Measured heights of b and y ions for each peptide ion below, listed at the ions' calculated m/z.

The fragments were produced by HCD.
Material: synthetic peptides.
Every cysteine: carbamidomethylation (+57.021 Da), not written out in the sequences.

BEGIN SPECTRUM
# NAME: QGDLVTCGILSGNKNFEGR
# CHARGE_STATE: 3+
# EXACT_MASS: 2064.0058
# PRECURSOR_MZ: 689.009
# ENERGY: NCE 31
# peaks
175.119 [4] [y1]
186.087 [5] [b2]
232.140 [14] [y2]
301.114 [13] [b3]
361.183 [3] [y3]
375.698 [2] [y6++]
414.198 [5] [b4]
432.720 [1] [y7++]
461.230 [4] [y8++]
504.746 [12] [y9++]
508.251 [6] [y4]
513.267 [2] [b5]
561.289 [18] [y10++]
614.314 [1] [b6]
617.831 [4] [y11++]
622.294 [13] [y5]
646.341 [22] [y12++]
722.367 [1] [b14++]
726.357 [29] [y13++]
750.389 [7] [y6]
776.880 [100] [y14++]
826.415 [33] [y15++]
831.367 [2] [b8]
864.432 [5] [y7]
882.957 [7] [y16++]
921.454 [18] [y8]
940.470 [6] [y17++]
968.981 [7] [y18++]
1008.486 [33] [y9]
1121.570 [24] [y10]
1234.654 [1] [y11]
1291.675 [7] [y12]
1451.706 [2] [y13]
1552.754 [1] [y14]
END SPECTRUM

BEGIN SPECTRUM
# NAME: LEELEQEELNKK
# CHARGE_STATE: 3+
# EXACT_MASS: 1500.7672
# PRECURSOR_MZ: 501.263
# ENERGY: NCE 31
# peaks
147.113 [47] [y1]
243.134 [75] [b2]
275.208 [9] [y2]
372.177 [22] [b3]
389.251 [17] [y3]
444.743 [13] [y7++]
485.261 [14] [b4]
502.335 [12] [y4]
509.264 [29] [y8++]
565.806 [48] [y9++]
630.328 [100] [y10++]
631.377 [20] [y5]
678.338 [6] [b11++]
694.849 [85] [y11++]
760.420 [24] [y6]
888.479 [26] [y7]
1017.521 [21] [y8]
1130.605 [6] [y9]
END SPECTRUM

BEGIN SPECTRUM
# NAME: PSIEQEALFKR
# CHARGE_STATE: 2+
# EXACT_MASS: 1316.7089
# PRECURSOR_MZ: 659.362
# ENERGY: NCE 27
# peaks
175.119 [41] [y1]
185.092 [51] [b2]
298.176 [24] [b3]
303.214 [15] [y2]
427.219 [43] [b4]
446.256 [3] [y7++]
450.282 [27] [y3]
510.777 [15] [y8++]
555.277 [12] [b5]
563.366 [20] [y4]
567.319 [61] [y9++]
610.835 [72] [y10++]
634.404 [39] [y5]
684.320 [13] [b6]
755.357 [12] [b7]
763.446 [53] [y6]
868.441 [9] [b8]
891.505 [79] [y7]
1015.509 [5] [b9]
1020.547 [100] [y8]
1133.631 [41] [y9]
1143.604 [8] [b10]
1220.663 [38] [y10]
END SPECTRUM